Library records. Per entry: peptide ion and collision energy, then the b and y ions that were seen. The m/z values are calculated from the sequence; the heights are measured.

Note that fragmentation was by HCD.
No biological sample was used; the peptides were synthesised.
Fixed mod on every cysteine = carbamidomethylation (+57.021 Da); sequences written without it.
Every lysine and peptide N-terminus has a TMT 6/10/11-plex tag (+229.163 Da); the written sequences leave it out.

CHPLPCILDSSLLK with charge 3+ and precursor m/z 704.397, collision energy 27
312.660 (30) (b3++)
369.202 (200) (b4++)
376.276 (430) (y1)
390.201 (20) (b1)
417.728 (20) (b5++)
489.360 (590) (y2)
497.744 (250) (b6++)
527.260 (240) (b2)
554.286 (340) (b7++)
602.444 (230) (y3)
610.828 (270) (b8++)
624.313 (20) (b3)
668.341 (420) (b9++)
687.897 (970) (y10++)
689.476 (250) (y4)
711.857 (220) (b10++)
737.397 (1000) (b4)
755.373 (160) (b11++)
776.508 (270) (y5)
792.965 (50) (y12++)
811.915 (140) (b12++)
868.457 (100) (b13++)
891.535 (310) (y6)
994.480 (10) (b6)
1004.619 (160) (y7)
1107.564 (20) (b7)
1117.703 (40) (y8)
1277.734 (10) (y9)
1374.786 (40) (y10)

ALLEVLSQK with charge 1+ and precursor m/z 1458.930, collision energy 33
301.207 (150) (b1)
376.276 (390) (y1)
414.291 (310) (b2)
504.334 (340) (y2)
527.375 (320) (b3)
591.366 (690) (y3)
656.418 (1000) (b4)
704.450 (510) (y4)
755.486 (980) (b5)
803.519 (440) (y5)
868.570 (880) (b6)
932.561 (200) (y6)
955.603 (330) (b7)
1045.646 (170) (y7)
1083.661 (200) (b8)
1158.729 (170) (y8)

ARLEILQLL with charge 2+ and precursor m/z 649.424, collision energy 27
132.102 (30) (y1)
245.186 (150) (y2)
350.221 (40) (b4++)
373.245 (30) (y3)
406.763 (40) (b5++)
457.308 (10) (b2)
463.305 (70) (b6++)
527.335 (740) (b7++)
583.877 (1000) (b8++)
699.435 (30) (b4)
812.519 (30) (b5)
925.603 (70) (b6)
1053.662 (100) (b7)

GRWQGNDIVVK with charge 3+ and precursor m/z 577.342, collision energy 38
222.150 (60) (b2++)
315.190 (20) (b3++)
376.276 (370) (y1)
379.219 (20) (b4++)
407.730 (20) (b5++)
443.293 (30) (b2)
464.751 (50) (b6++)
475.344 (490) (y2)
522.265 (1000) (b7++)
574.413 (370) (y3)
578.807 (170) (b8++)
628.341 (130) (b9++)
677.875 (40) (b10++)
687.497 (180) (y4)
802.524 (20) (y5)
973.588 (10) (y7)
1043.522 (70) (b7)
1156.606 (20) (b8)
1255.674 (20) (b9)

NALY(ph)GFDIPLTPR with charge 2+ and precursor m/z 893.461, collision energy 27
175.119 (60) (y1)
272.172 (270) (y2)
344.213 (220) (b1)
373.219 (170) (y3)
415.250 (260) (b2)
528.334 (130) (b3)
583.356 (540) (y5)
696.440 (1000) (y6)
771.364 (100) (b4)
811.467 (50) (y7)
828.385 (40) (b5)
975.454 (30) (b6)
1015.557 (60) (y9)
1090.481 (680) (b7)
1203.565 (300) (b8)
1258.587 (60) (y10)
1371.671 (80) (y11)
1413.702 (40) (b10)
1442.708 (40) (y12)

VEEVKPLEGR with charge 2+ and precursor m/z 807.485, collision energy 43
175.119 (360) (y1)
232.140 (1000) (y2)
329.239 (490) (b1)
361.183 (100) (y3)
458.281 (480) (b2)
474.267 (50) (y4)
514.327 (50) (y7++)
522.329 (170) (b5++)
570.855 (30) (b6++)
571.320 (620) (y5)
578.848 (60) (y8++)
587.324 (900) (b3)
627.397 (80) (b7++)
686.392 (410) (b4)
691.918 (80) (b8++)
720.429 (40) (b9++)
928.578 (130) (y6)
1027.646 (200) (y7)
1043.650 (130) (b5)
1156.689 (120) (y8)
1253.787 (30) (b7)
1285.731 (260) (y9)
1382.830 (40) (b8)

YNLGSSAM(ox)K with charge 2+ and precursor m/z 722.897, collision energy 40
376.276 (560) (y1)
393.234 (640) (b1)
507.276 (1000) (b2)
523.311 (30) (y2)
594.348 (40) (y3)
620.361 (380) (b3)
677.382 (350) (b4)
681.380 (20) (y4)
764.414 (250) (b5)
768.412 (20) (y5)
825.434 (50) (y6)
851.446 (340) (b6)
922.483 (310) (b7)
938.518 (30) (y7)
1052.561 (30) (y8)
1069.519 (20) (b8)

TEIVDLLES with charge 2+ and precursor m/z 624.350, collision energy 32
106.050 (30) (y1)
235.092 (40) (y2)
460.260 (40) (b2)
573.345 (170) (b3)
672.413 (90) (b4)
787.440 (1000) (b5)
788.440 (250) (y7)
900.524 (780) (b6)
1013.608 (200) (b7)

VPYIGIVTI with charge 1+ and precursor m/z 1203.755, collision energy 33
233.150 (30) (y2)
329.239 (1000) (b1)
332.218 (10) (y3)
426.291 (70) (b2)
589.355 (400) (b3)
702.439 (340) (b4)
759.460 (410) (b5)
872.544 (370) (b6)
875.524 (150) (y8)
971.613 (240) (b7)
1072.660 (80) (b8)

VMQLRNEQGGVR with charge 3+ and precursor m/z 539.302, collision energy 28
175.119 (1000) (y1)
274.187 (520) (y2)
329.239 (240) (b1)
388.230 (270) (y4)
429.265 (130) (b5++)
460.279 (400) (b2)
486.287 (80) (b6++)
514.783 (60) (y9++)
516.289 (420) (y5)
550.808 (290) (b7++)
588.338 (500) (b3)
614.837 (150) (b8++)
643.348 (230) (b9++)
644.333 (300) (y11++)
645.331 (240) (y6)
701.422 (200) (b4)
721.393 (500) (b11++)
759.374 (450) (y7)

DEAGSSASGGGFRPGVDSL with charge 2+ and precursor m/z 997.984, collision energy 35
132.102 (10) (y1)
219.134 (30) (y2)
334.161 (10) (y3)
345.197 (690) (b1)
474.240 (590) (b2)
545.277 (290) (b3)
587.304 (350) (y6)
602.298 (170) (b4)
689.330 (140) (b5)
704.836 (350) (b13++)
743.405 (30) (y7)
776.362 (130) (b6)
781.873 (30) (b15++)
831.408 (60) (b16++)
847.399 (130) (b7)
888.921 (1000) (b17++)
890.473 (30) (y8)
932.437 (90) (b18++)
934.432 (110) (b8)
947.495 (30) (y9)
991.453 (60) (b9)
1004.516 (40) (y10)
1048.474 (60) (b10)
1061.537 (70) (y11)
1105.496 (90) (b11)
1148.569 (80) (y12)
1219.607 (60) (y13)
1252.564 (50) (b12)
1306.639 (60) (y14)
1393.671 (50) (y15)
1408.665 (40) (b13)
1450.692 (110) (y16)
1521.729 (110) (y17)
1650.772 (90) (y18)